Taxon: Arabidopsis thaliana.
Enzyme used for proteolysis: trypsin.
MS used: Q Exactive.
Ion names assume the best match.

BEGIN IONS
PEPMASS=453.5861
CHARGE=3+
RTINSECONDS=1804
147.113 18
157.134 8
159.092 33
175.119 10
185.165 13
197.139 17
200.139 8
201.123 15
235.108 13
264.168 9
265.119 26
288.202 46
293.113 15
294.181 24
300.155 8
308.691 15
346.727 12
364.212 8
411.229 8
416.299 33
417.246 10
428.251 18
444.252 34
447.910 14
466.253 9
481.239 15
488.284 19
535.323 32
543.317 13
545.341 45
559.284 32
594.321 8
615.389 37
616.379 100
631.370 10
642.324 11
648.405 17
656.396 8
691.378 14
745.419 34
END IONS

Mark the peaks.
147.113 is y1 +K; 416.299 is y3 +LR; 545.341 is y4 +E; 616.379 is y5 +A; 308.691 is y5++; 745.419 is y6 +E; 466.253 is y7++ +W; 559.284 is y9++ +AD; 428.251 is b4; 200.139 is y3-NH3++; 264.168 is y4-H2O++; 364.212 is y6-H2O++; 411.229 is b4-NH3; 447.910 is p-NH3+++; 300.155 is int(LAD); 159.092 is immonium W

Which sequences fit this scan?
KLADWEAELRK (prob. 99%)

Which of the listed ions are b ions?
b4.

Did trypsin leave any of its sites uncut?
2, namely after K1 and R10.